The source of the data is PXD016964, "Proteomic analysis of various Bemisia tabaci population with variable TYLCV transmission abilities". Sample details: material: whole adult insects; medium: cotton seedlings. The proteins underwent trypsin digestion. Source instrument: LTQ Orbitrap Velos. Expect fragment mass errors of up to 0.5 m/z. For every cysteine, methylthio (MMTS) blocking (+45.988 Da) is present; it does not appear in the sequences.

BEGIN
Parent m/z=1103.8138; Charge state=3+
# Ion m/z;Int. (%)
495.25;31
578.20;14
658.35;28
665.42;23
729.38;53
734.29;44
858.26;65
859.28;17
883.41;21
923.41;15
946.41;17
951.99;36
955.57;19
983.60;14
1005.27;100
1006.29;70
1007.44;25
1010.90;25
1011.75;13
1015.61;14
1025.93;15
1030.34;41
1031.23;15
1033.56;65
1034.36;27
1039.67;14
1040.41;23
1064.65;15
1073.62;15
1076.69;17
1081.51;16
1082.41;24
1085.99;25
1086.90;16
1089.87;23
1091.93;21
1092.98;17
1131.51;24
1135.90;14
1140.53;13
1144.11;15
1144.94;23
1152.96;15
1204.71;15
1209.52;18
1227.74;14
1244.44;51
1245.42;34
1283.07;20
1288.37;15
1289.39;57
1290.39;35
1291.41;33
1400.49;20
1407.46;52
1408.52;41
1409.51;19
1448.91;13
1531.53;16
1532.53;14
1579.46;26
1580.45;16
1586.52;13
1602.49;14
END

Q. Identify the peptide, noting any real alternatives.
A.
1) YKGNDGVCFTLYGDGAANQGQVFEAYNM[Oxidation]SK (very strong)

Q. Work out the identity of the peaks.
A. [(495.25, "y4"), (578.20, "b5"), (658.35, "y5"), (729.38, "y6"), (734.29, "b7"), (858.26, "y7"), (859.28, "y7 iso1"), (883.41, "b8"), (923.41, "y17++"), (951.99, "y18++"), (1005.27, "y8"), (1006.29, "y8 iso1"), (1010.90, "b19++"), (1030.34, "b9"), (1031.23, "b9 iso1"), (1033.56, "y19++"), (1039.67, "b20++"), (1089.87, "y20++"), (1131.51, "b10 or y21-H2O++"), (1140.53, "y21++"), (1144.11, "b22-H2O++"), (1152.96, "b22++"), (1244.44, "b11"), (1245.42, "b11 iso1"), (1288.37, "y23++"), (1289.39, "y11"), (1290.39, "y11 iso1"), (1400.49, "y12-NH3"), (1407.46, "b12"), (1408.52, "b12 iso1"), (1531.53, "y13"), (1532.53, "y13 iso1"), (1579.46, "b14"), (1580.45, "b14 iso1"), (1602.49, "y14")]

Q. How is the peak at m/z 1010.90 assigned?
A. The peak at m/z 1010.90 comes from b19++, that is, the first 19 residues (YKGNDGVCFTLYGDGAANQ), charge 2+.

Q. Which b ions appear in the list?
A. b5, b7, b8, b9, b11, b12, b14, b19, b20 and b22.